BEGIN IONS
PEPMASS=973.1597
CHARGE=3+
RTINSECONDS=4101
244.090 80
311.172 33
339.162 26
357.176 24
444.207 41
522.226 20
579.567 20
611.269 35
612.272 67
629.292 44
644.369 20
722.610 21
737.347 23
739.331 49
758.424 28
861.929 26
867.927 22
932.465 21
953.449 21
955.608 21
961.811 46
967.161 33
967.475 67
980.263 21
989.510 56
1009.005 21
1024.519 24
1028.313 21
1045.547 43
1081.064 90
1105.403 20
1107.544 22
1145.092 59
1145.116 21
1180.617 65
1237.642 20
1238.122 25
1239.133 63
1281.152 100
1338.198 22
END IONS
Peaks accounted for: y5 = 644.369 | y13++ = 867.927 | y14++ = 932.465 | y16++ = 1045.547 | y17++ = 1081.064 | y18++ = 1145.092 | y19++ = 1180.617 | y20++ = 1237.642 | y21++ = 1281.152 | b2 = 244.090 | b3 = 357.176 | b4 = 444.207 | b6 = 629.292 | b17++ = 1009.005 | b3-H2O = 339.162 | b6-H2O = 611.269 | b7-H2O = 739.331 | b15-H2O++ = 861.929 | p-H2O+++ = 967.161 | p-NH3+++ = 967.475
Plausible peptides:
1. ENISNAQALLEYH(cam)LSYLQEVEQLR | outside chance, 30%

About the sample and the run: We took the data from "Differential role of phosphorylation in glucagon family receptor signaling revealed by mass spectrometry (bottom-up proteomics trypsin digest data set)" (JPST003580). The sample was obtained from Homo sapiens. Conditions of this sample: strain: FreeStyle 293-F; material: cells; treatment: biotinylated GCGR agonist; dose: 1 µM; time: 10 min. Peptides were produced with trypsin as the protease.